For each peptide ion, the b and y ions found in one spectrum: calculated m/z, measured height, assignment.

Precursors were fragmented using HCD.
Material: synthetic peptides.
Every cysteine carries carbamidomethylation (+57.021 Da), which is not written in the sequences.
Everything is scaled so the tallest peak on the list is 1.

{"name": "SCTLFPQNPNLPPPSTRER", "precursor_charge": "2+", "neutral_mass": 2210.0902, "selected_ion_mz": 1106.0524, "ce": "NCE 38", "mz": [175.119, 248.070, 349.118, 462.202, 801.921, 842.448, 875.455, 939.501, 1263.680], "intensity": [0.65, 0.62, 1.00, 0.16, 0.78, 0.20, 0.42, 0.84, 0.15], "ion": ["y(1)", "b(2)", "b(3)", "b(4)", "y(14) 2+", "y(7)", "y(15) 2+", "y(8)", "y(11)"]}

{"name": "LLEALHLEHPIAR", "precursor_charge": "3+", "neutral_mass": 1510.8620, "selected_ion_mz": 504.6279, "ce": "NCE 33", "mz": [175.119, 227.175, 228.650, 246.156, 339.203, 356.218, 359.240, 361.701, 418.243, 427.255, 456.293, 486.772, 543.314, 578.833, 593.352, 643.354, 677.398, 699.896, 722.394, 835.478, 919.525, 972.537], "intensity": [0.37, 0.48, 0.18, 0.06, 0.04, 0.05, 0.06, 0.03, 0.07, 0.06, 0.75, 0.99, 0.24, 0.32, 0.49, 1.00, 0.08, 0.53, 0.69, 0.60, 0.08, 0.21], "ion": ["y(1)", "b(2)", "y(4) 2+", "y(2)", "b(6) 2+", "b(3)", "y(3)", "y(6) 2+", "y(7) 2+", "b(4)", "y(4)", "y(8) 2+", "y(9) 2+", "y(10) 2+", "y(5)", "y(11) 2+", "b(6)", "y(12) 2+", "y(6)", "y(7)", "b(8)", "y(8)"]}

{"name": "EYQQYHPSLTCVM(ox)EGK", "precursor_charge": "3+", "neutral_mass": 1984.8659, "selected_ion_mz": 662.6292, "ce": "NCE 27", "mz": [147.113, 204.134, 293.113, 333.177, 370.159, 420.683, 480.212, 569.268, 579.281, 637.797, 719.329, 739.311, 783.358, 840.359, 847.387, 928.919, 953.443, 1040.475, 1137.528], "intensity": [0.05, 0.16, 0.09, 0.08, 0.08, 0.24, 0.25, 0.26, 0.25, 0.47, 0.63, 0.50, 1.00, 0.36, 0.43, 0.10, 0.08, 0.09, 0.64], "ion": ["y(1)", "y(2)", "b(2)", "y(3)", "y(6) 2+", "y(7) 2+", "y(4)", "y(10) 2+", "y(5)", "y(11) 2+", "y(12) 2+", "y(6)", "y(13) 2+", "y(7)", "y(14) 2+", "y(15) 2+", "y(8)", "y(9)", "y(10)"]}

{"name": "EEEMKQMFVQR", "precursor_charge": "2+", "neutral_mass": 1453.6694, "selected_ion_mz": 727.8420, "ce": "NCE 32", "mz": [175.119, 259.092, 303.178, 388.135, 402.246, 468.758, 519.176, 534.278, 549.314, 598.799, 647.271, 663.321, 680.355, 775.329, 808.413, 906.370, 936.508, 1053.438, 1067.549, 1152.506, 1196.591], "intensity": [0.22, 0.23, 0.17, 0.37, 0.16, 0.14, 0.02, 0.12, 0.30, 0.10, 0.02, 0.10, 0.62, 0.07, 1.00, 0.03, 0.50, 0.01, 0.26, 0.02, 0.13], "ion": ["y(1)", "b(2)", "y(2)", "b(3)", "y(3)", "y(7) 2+", "b(4)", "y(8) 2+", "y(4)", "y(9) 2+", "b(5)", "y(10) 2+", "y(5)", "b(6)", "y(6)", "b(7)", "y(7)", "b(8)", "y(8)", "b(9)", "y(9)"]}

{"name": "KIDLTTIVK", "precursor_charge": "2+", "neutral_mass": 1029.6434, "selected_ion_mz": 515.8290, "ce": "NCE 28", "mz": [147.113, 242.186, 246.181, 357.213, 359.265, 460.313, 470.297, 561.361, 571.345, 672.393, 674.445, 785.477, 789.472, 884.545, 902.556], "intensity": [0.42, 0.14, 0.19, 0.11, 0.03, 0.03, 0.04, 0.09, 0.02, 0.09, 0.15, 0.26, 1.00, 0.22, 0.69], "ion": ["y(1)", "b(2)", "y(2)", "b(3)", "y(3)", "y(4)", "b(4)", "y(5)", "b(5)", "b(6)", "y(6)", "b(7)", "y(7)", "b(8)", "y(8)"]}

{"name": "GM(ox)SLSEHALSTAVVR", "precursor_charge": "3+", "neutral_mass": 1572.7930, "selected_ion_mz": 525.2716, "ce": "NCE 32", "mz": [175.119, 205.064, 292.096, 373.256, 444.293, 477.280, 541.801, 545.341, 585.317, 632.373, 641.859, 685.375, 745.457, 816.494, 953.553], "intensity": [0.11, 0.25, 0.11, 0.12, 0.13, 0.33, 0.07, 0.14, 0.32, 0.44, 0.22, 1.00, 0.42, 0.39, 0.11], "ion": ["y(1)", "b(2)", "b(3)", "y(3)", "y(4)", "y(9) 2+", "y(10) 2+", "y(5)", "y(11) 2+", "y(6)", "y(12) 2+", "y(13) 2+", "y(7)", "y(8)", "y(9)"]}

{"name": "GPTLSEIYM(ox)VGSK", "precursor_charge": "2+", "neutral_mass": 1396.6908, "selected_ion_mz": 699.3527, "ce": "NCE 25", "mz": [147.113, 155.081, 234.145, 256.129, 291.166, 369.213, 390.235, 456.245, 537.270, 585.288, 622.316, 670.842, 698.372, 700.333, 813.417, 861.435, 942.460, 1008.471, 1029.492, 1107.539, 1142.576, 1164.561, 1243.624, 1251.593], "intensity": [0.03, 0.07, 0.06, 0.33, 0.16, 0.20, 0.11, 0.09, 0.12, 0.09, 0.01, 0.07, 0.10, 0.45, 0.31, 0.04, 0.37, 0.04, 1.00, 0.07, 0.23, 0.03, 0.15, 0.01], "ion": ["y(1)", "b(2)", "y(2)", "b(3)", "y(3)", "b(4)", "y(4)", "b(5)", "y(5)", "b(6)", "y(11) 2+", "y(12) 2+", "b(7)", "y(6)", "y(7)", "b(8)", "y(8)", "b(9)", "y(9)", "b(10)", "y(10)", "b(11)", "y(11)", "b(12)"]}